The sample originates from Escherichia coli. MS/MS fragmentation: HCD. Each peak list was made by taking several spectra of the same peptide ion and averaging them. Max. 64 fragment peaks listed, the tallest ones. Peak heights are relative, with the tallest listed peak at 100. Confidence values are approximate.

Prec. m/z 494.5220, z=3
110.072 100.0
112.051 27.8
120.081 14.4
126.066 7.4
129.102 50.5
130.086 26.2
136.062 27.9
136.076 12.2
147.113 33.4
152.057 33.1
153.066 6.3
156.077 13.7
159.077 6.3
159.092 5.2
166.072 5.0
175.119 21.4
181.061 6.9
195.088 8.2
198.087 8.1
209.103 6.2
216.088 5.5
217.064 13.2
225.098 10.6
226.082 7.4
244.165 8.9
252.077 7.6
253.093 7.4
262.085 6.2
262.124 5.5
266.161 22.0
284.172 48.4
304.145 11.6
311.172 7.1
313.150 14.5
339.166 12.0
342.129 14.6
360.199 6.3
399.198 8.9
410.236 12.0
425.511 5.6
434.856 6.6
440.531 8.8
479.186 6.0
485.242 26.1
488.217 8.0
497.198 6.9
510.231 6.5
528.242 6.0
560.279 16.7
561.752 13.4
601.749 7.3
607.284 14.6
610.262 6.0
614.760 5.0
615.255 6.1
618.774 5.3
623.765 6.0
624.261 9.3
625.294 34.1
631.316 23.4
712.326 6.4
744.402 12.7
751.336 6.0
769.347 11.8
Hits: {"M[+15.9949]NFSH[+79.9663]GSPEDHK": "99%"}
Modifications: oxidation on M1 and phosphorylation on H5
Chemical formula: C58H85N18O24PS
Bond coverage: 8 of 11
Protein: Pyruvate kinase II (pykA, P21599)
Taxon: Escherichia coli
Order not shown by the fragments: M1-N2, F3-H5
Fragment matches: 110.072 imm. H | 120.081 imm. F | 129.102 y1-H2O | 130.086 y1-NH3 | 147.113 y1 | 198.087 b2-CH4SO | 262.085 b2 | 266.161 y2-H2O | 284.172 y2 | 304.145 y5-H2O++ | 313.150 y5++ | 342.129 internal-PED | 399.198 y3 | 479.186 internal-PEDH | 510.231 y4-H2O | 528.242 y4 | 607.284 y5-H2O | 625.294 y5 | 712.326 y6 | 751.336 y7-H2O | 769.347 y7